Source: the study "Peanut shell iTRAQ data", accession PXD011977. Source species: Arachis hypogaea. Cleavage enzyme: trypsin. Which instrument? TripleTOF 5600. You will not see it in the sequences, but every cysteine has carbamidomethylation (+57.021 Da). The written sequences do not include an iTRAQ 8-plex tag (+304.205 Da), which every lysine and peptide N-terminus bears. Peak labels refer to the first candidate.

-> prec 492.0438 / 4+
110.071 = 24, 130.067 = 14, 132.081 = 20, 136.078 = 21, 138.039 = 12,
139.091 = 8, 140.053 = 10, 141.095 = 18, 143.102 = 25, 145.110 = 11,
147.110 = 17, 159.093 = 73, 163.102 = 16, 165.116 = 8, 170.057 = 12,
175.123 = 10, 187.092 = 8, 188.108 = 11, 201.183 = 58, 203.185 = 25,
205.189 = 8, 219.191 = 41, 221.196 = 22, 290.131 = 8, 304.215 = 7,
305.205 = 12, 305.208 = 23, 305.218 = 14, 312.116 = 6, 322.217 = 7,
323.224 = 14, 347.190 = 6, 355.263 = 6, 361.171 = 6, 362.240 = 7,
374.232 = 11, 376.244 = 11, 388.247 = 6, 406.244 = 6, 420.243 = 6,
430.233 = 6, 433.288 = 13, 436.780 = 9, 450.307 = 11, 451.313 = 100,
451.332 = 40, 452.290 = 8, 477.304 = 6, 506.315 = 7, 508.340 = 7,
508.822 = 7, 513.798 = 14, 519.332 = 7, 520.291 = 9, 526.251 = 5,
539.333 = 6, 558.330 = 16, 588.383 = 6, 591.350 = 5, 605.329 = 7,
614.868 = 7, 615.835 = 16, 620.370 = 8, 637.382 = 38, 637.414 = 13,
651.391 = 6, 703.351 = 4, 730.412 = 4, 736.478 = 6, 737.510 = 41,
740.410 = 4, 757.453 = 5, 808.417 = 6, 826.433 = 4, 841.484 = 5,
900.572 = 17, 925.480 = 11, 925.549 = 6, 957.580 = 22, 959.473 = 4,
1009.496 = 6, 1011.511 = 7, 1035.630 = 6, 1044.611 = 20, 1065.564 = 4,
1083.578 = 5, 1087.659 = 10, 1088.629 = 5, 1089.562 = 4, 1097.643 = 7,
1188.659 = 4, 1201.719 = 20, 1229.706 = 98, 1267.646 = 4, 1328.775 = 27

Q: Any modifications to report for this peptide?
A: No, none.

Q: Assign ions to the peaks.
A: 451.31 -> y1 +K, 637.38 -> y2 +W, 736.48 -> y3 +V, 737.51 -> b1 +K, 900.57 -> b2 +Y, 957.58 -> b3 +G, 1044.61 -> b4 +S, 558.33 -> b5 2+ +A, 1229.71 -> b6 +N, 1328.78 -> b7 +V, 620.37 -> y2-NH3, 1097.64 -> b5-H2O, 136.08 -> immonium Y, 159.09 -> immonium W, 305.21 -> tag ion

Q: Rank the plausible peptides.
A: KYGSANVWK
Chance of being right: 0.99
Runners-up: none close

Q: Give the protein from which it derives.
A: Serine/threonine-protein phosphatase (Ahy_A06g030753, A0A445CXB8), residues 167 to 175.

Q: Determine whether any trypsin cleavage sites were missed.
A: Yes, 1: after K1.